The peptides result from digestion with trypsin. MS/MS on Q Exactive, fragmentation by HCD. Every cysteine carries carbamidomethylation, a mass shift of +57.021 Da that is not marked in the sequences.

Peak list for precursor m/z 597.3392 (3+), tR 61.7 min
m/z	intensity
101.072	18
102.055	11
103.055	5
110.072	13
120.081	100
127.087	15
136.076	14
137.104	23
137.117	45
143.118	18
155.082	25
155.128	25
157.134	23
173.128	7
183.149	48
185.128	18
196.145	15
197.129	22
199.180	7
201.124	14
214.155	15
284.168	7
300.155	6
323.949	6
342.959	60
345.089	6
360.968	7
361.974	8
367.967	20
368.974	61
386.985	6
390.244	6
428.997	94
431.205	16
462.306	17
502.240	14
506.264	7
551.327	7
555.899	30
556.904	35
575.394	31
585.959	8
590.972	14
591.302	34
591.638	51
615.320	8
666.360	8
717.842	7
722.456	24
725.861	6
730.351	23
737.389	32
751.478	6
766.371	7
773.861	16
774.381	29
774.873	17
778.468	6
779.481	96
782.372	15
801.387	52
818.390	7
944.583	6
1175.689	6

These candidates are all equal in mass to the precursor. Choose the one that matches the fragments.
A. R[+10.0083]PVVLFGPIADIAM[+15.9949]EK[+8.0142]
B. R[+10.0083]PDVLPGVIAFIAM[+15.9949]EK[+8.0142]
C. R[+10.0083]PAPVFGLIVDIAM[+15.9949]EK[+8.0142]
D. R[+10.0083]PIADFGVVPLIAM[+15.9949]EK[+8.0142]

A fits best.

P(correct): 0.99
Identified fragments:
* 102.055 = imm(E)
* 120.081 = imm(F)
* 137.117 = y1-H2O
* 155.128 = y1
* 284.168 = y2
* 300.155 = int. IAD
* 390.244 = b7(2+)
* 431.205 = y3
* 462.306 = b4
* 502.240 = y4
* 506.264 = y9(2+)
* 551.327 = y5-CH4SO
* 575.394 = b5
* 615.320 = y5
* 722.456 = b6
* 730.351 = y6
* 737.389 = y7-CH4SO
* 779.481 = b7
* 801.387 = y7
* 1175.689 = b11